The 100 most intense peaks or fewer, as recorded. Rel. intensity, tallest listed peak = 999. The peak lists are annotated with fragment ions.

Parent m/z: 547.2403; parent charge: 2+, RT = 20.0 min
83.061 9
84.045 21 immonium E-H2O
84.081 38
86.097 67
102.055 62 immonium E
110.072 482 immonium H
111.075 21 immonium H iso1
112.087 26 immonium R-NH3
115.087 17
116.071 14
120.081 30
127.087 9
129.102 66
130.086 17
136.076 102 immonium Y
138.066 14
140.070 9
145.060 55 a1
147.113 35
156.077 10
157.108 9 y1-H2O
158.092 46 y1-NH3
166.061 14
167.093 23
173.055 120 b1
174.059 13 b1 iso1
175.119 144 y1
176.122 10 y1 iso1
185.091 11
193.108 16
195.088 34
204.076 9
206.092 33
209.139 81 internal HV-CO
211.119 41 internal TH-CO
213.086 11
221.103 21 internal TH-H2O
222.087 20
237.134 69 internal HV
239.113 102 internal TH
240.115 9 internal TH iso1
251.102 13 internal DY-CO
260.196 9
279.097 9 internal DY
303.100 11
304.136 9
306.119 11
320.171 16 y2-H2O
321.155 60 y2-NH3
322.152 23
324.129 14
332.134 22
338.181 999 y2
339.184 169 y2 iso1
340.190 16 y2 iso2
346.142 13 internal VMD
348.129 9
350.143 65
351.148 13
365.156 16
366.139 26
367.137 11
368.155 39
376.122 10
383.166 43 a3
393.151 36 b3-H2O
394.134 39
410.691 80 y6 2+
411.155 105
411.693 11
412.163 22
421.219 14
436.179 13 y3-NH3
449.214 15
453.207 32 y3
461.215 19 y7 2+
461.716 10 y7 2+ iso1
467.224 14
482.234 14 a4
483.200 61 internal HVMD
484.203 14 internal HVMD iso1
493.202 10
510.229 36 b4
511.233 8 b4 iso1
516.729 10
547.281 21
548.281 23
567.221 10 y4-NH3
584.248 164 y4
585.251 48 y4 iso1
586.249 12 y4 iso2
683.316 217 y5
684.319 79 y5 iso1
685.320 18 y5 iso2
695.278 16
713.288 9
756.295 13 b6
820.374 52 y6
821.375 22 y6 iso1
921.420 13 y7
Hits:
1. [Carbamyl]-ETHVMDYR - firm, 99%
Molecular formula: C45H68N14O16S
Explained intensity: 77%
Protein: Proteasome activator complex subunit 2 (PSME2, Q9UL46)
Measured neutral mass: 1092.466 Da
Order not fixed by the main ion series: none

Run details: Origin (species): Homo sapiens. Recorded for this sample: material: lung tissue; clinical group: lung squamous cell carcinoma tumor; method: label-free LC-MS/MS, Q Exactive, basic reversed-phase fractionation; fraction: bRPLC fraction 11. The peptides come from proteins digested with trypsin. The method of fragmentation was HCD.